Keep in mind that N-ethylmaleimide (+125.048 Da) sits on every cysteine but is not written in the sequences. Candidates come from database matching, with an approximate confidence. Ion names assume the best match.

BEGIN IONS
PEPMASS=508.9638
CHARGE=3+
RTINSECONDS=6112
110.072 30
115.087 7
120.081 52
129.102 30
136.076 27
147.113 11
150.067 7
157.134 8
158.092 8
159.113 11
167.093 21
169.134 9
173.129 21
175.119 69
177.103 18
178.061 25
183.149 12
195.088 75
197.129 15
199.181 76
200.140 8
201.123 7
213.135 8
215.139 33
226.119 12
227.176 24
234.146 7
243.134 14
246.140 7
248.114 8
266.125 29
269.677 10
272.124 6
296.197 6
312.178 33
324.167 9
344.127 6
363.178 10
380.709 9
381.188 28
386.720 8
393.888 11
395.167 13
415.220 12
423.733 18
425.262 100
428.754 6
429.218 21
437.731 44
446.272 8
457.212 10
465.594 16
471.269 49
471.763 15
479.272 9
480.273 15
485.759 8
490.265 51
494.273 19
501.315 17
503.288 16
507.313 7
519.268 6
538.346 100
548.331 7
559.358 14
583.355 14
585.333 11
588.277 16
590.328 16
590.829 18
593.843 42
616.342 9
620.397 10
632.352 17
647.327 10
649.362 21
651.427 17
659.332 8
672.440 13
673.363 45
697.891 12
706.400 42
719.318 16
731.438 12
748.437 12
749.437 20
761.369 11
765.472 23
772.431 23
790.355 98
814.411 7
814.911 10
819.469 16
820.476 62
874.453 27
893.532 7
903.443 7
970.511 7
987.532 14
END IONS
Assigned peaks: y1+ at 175.119; y2+ at 312.178; y3+ at 425.262; y3++ at 213.135; y4+ at 538.346; y4++ at 269.677; y5+ at 651.427; y6+ at 765.472; y7+ at 893.532; y10++ at 593.843; y12++ at 706.400; y12+++ at 471.269; b6+ at 632.352; b7++ at 380.709; b8+ at 874.453; b8++ at 437.731; b9+ at 987.532; b9++ at 494.273; y1-NH3+ at 158.092; y10-NH3++ at 585.333; y11-NH3++ at 649.362; y12-NH3++ at 697.891; b8-NH3++ at 429.218; b9-NH3+ at 970.511; b9-NH3++ at 485.759; a2+ at 183.149; precursor-NH3+++ at 503.288; internal PQH at 363.178; internal PQHGV at 519.268; internal PQHGVQ at 647.327; immonium H at 110.072
ID: LPQHGVQNLLLHR 0.99
PTMs: none
Molecular formula: C68H113N23O17
Theoretical neutral mass: 1523.8685 Da
Matched intensity: 38%
Bond coverage: 9 of 12
Precursor neutral mass: 1523.870 Da
Order not fixed by the main ion series: P2-Q3, H4-V6

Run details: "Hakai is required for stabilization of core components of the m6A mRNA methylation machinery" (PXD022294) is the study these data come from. Organism of origin: Drosophila melanogaster. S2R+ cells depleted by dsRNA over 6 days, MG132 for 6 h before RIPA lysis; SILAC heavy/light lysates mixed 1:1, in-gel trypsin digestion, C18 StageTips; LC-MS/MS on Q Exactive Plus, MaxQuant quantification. The protein sample was treated with trypsin for digestion. Instrument: Q Exactive Plus; fragmentation: HCD.